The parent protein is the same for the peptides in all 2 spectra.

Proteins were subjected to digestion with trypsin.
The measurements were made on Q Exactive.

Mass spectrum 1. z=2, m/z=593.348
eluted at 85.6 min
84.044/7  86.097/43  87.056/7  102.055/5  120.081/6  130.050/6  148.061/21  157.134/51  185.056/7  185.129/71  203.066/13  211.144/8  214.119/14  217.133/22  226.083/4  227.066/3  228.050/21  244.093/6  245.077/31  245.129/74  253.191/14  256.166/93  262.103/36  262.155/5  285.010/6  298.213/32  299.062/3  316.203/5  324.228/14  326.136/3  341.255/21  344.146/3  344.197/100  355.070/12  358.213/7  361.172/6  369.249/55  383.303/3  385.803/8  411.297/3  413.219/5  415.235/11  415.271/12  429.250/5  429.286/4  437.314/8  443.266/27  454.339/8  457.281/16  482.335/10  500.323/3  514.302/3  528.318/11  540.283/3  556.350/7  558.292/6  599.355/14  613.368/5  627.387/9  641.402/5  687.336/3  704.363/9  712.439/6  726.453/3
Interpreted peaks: {"y1+ +E": 148.061, "y2+ +N": 262.103, "y3+ +V": 361.172, "y6+ +PFV": 704.363, "b2+ +AL": 185.129, "b3+ +A": 256.166, "b4+ +L": 369.249, "b5+ +L": 482.335, "b7+ +PF": 726.453, "y1-H2O+": 130.050, "y2-H2O+": 244.093, "y2-NH3+": 245.077, "y3-NH3+": 344.146, "y6-NH3+": 687.336, "a2+": 157.134, "a4+": 341.255, "a5+": 454.339, "int. LP": 211.144, "int. VN": 214.119, "int. PF-CO": 217.133, "int. PF": 245.129, "int. LAL": 298.213, "int. LLP": 324.228, "int. PFV": 344.197, "int. LPF": 358.213, "int. LALL": 411.297, "int. PFVV": 443.266, "int. LPFV": 457.281, "E-H2O immonium": 84.044, "L/I immonium": 86.097, "N immonium": 87.056, "E immonium": 102.055, "F immonium": 120.081}
Top hit: ALALLPFVVNE 99%

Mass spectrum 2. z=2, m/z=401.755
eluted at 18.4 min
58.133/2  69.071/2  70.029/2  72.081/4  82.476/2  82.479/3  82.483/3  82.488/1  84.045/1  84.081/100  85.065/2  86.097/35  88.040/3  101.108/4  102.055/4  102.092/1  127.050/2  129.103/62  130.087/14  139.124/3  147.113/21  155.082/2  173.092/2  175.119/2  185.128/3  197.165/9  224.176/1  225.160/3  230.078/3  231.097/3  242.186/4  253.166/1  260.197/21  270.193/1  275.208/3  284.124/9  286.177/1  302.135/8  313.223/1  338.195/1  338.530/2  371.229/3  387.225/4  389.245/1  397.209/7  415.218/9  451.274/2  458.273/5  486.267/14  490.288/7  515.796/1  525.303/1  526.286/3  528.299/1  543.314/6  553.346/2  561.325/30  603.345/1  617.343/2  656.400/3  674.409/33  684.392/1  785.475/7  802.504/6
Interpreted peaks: {"y1+ +K": 147.113, "y2+ +I": 260.197, "y4+ +TE": 490.288, "y5+ +A": 561.325, "y6+ +L": 674.409, "b2+ +KL": 242.186, "b3+ +A": 313.223, "b5+ +TE": 543.314, "b6+ +I": 656.400, "y1-H2O+": 129.103, "y1-NH3+": 130.087, "y3-H2O+": 371.229, "b2-H2O+": 224.176, "b2-NH3+": 225.160, "b5-H2O+": 525.303, "b5-NH3+": 526.286, "a1+": 101.108, "prec+": 802.504, "int. ATE-H2O": 284.124, "int. LAT": 286.177, "int. ATE": 302.135, "int. LATE": 415.218, "E-H2O immonium": 84.045, "K-NH3 immonium": 84.081, "L/I immonium": 86.097, "E immonium": 102.055}
Top hit: KLATEIK 99%

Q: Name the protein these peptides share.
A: Small ribosomal subunit protein bS18 (rpsR, A0A0B7GW71, Treponema phagedenis).

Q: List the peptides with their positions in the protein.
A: KLATEIK (82-88), ALALLPFVVNE (92-102).

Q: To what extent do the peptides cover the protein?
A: Of the 102 residues in the protein, the peptides cover 18, or 18%.